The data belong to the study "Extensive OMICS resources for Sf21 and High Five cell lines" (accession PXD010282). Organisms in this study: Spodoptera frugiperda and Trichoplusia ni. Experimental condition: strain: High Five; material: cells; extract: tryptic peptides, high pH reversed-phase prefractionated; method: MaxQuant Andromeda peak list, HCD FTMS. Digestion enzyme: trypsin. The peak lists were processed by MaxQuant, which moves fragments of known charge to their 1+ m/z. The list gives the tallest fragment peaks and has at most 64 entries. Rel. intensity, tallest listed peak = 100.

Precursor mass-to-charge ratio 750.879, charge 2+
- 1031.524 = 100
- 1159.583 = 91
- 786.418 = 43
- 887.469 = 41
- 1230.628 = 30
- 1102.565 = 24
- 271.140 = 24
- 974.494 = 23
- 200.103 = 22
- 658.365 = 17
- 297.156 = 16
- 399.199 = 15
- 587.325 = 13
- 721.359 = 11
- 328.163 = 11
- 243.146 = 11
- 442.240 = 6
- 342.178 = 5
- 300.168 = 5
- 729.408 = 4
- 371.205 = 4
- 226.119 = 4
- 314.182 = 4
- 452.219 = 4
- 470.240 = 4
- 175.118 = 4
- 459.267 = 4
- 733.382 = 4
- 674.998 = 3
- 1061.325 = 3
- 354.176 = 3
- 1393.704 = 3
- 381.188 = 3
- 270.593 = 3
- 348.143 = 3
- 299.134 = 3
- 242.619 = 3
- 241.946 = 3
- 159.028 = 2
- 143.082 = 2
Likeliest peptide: AAGAAGAGSTGAAGAAAAAR [99%]
Mods: none; Molecular formula: C59H101N23O23; Theoretical neutral mass: 1499.7441 Da; Cleavages seen: 14 of 19; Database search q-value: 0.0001; Stretches of unproven order: G14-A15
Assignments: 1031.52 is y_13; 1159.58 is y_15; 786.42 is y_10; 887.47 is y_11; 1230.63 is y_16; 1102.57 is y_14; 271.14 is b_4; 974.49 is y_12; 200.10 is b_3; 658.37 is y_8; 399.20 is b_6; 587.33 is y_7; 243.15 is a_4; 442.24 is y_5-NH3; 342.18 is b_5; 300.17 is y_3-NH3; 729.41 is y_9; 371.21 is y_4-NH3; 314.18 is a_5; 452.22 is b_7-H2O; 470.24 is b_7; 175.12 is y_1; 459.27 is y_5; 381.19 is b_6-H2O; 143.08 is b_2